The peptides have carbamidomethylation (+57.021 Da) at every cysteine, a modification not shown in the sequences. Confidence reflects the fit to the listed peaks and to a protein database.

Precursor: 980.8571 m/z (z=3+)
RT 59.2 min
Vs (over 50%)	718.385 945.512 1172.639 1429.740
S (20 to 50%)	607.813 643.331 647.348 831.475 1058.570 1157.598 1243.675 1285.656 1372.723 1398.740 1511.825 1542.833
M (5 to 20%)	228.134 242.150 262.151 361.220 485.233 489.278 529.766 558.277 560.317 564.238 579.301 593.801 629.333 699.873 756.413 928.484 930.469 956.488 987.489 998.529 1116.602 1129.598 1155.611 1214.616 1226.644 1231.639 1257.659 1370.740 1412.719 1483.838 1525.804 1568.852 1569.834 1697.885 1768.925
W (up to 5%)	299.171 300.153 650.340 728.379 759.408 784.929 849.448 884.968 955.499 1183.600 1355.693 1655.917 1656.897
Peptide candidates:
  YEDRPGIVGAVGALLGEANINIASAQVSR - 99%
Theoretical neutral mass: 2939.5465 Da | Mass error: +1.0 ppm | Matched intensity: 89% | Organism: Frankia alni | Observed mass: 2939.549 Da
Fragment annotation:
* 228.134 = internal NI
* 242.150 = internal GAL
* 262.151 = y2
* 299.171 = internal ANI
* 361.220 = y3
* 489.278 = y4
* 529.766 = b10++
* 560.317 = y5
* 564.238 = b4
* 579.301 = b11++
* 607.813 = b12++
* 629.333 = y6-H2O
* 643.331 = b13++
* 647.348 = y6
* 699.873 = b14++
* 718.385 = y7
* 756.413 = b15++
* 784.929 = b16++
* 831.475 = y8
* 849.448 = b17++
* 884.968 = b18++
* 928.484 = y9-NH3
* 930.469 = b8
* 945.512 = y9
* 987.489 = b9
* 998.529 = b20++
* 1129.598 = a11
* 1155.611 = y11-NH3
* 1157.598 = b11
* 1172.639 = y11
* 1214.616 = b12
* 1226.644 = b25++
* 1243.675 = y12
* 1257.659 = a13
* 1285.656 = b13
* 1355.693 = y13-NH3
* 1370.740 = a14
* 1372.723 = y13
* 1398.740 = b14
* 1412.719 = y14-NH3
* 1429.740 = y14
* 1483.838 = a15
* 1511.825 = b15
* 1525.804 = y15-NH3
* 1542.833 = y15
* 1568.852 = b16
* 1655.917 = y16
* 1697.885 = b17
* 1768.925 = b18

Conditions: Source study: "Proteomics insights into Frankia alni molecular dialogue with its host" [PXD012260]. Derived from Frankia alni ACN14a. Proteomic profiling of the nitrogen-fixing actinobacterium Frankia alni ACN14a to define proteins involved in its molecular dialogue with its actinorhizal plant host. Sample details: strain: ACN14a. Protease used: trypsin. Instrument for these spectra: Q Exactive.